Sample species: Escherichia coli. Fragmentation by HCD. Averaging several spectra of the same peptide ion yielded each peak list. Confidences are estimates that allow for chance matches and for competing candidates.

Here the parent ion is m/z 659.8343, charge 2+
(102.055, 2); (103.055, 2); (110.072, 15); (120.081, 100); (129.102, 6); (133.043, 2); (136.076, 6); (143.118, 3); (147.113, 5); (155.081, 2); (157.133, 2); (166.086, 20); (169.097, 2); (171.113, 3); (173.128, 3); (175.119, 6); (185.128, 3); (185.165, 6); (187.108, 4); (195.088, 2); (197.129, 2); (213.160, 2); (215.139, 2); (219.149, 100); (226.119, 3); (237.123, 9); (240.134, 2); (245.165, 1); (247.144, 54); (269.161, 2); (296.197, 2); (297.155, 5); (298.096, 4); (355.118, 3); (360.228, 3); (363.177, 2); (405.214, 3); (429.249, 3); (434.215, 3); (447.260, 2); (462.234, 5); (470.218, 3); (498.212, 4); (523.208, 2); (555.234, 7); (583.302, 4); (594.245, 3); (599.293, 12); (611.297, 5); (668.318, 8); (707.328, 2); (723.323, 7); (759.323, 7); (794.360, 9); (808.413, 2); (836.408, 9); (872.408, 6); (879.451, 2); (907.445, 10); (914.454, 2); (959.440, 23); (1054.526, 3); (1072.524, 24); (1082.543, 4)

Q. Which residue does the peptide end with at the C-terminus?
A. Phenylalanine (F)

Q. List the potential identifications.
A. FVISLC[Carbamidomethyl]HGPAAF
Match confidence: 0.99

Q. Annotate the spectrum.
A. 110.072 is imm(H); 120.081 is imm(F); 133.043 is imm(C(cam)); 155.081 is internal GP; 166.086 is y1; 169.097 is internal PA; 185.165 is internal VI-CO; 195.088 is internal HG; 213.160 is internal VI; 219.149 is a2; 226.119 is internal GPA; 237.123 is y2; 240.134 is internal PAA; 247.144 is b2; 297.155 is internal GPAA; 298.096 is internal C[Carbamidomethyl]H; 355.118 is internal C[Carbamidomethyl]HG; 360.228 is b3; 363.177 is internal HGPA; 405.214 is y4; 429.249 is b4-H2O; 447.260 is b4; 462.234 is y5; 498.212 is internal SLC[Carbamidomethyl]H; 599.293 is y6; 759.323 is y7; 872.408 is y8; 914.454 is b8; 959.440 is y9; 1072.524 is y10; 1082.543 is b10